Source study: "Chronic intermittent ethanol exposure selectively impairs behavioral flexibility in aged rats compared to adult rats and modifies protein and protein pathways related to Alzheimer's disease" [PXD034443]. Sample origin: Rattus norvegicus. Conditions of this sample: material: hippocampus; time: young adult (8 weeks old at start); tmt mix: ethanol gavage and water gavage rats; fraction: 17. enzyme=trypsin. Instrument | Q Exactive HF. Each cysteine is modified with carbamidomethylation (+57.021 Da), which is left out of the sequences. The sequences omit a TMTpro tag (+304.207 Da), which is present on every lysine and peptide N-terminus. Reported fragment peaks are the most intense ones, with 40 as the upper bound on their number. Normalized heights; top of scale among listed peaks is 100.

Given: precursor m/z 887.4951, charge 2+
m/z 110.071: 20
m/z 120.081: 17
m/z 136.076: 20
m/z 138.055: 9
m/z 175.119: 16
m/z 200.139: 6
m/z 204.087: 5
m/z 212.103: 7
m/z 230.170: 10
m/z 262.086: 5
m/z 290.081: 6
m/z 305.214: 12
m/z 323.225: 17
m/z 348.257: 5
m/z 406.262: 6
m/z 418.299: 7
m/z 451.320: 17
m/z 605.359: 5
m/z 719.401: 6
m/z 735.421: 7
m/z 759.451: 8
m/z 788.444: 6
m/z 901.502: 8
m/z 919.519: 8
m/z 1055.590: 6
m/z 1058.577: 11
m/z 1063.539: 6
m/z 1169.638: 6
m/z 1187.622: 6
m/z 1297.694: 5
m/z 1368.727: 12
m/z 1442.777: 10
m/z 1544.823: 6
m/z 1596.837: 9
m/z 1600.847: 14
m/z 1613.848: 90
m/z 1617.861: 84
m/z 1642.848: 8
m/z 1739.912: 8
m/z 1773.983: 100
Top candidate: TAQNLSIFLGSYR [99%]
Chemical formula: C74[13C]7H129N19[15N]2O23; Mass error: +0.6 ppm; Bonds covered: 6 of 12; Order taken from the database: L5-S6, I7-Y12
Peak labels:
- imm. F, 120.081
- imm. Y, 136.076
- y1, 175.119
- tag ion, 305.214
- b1, 406.262
- b3, 605.359
- b4, 719.401
- b6-H2O, 901.502
- b6, 919.519
- y9, 1055.590
- y10, 1169.638
- y11, 1297.694
- y12, 1368.727
- precursor, 1773.983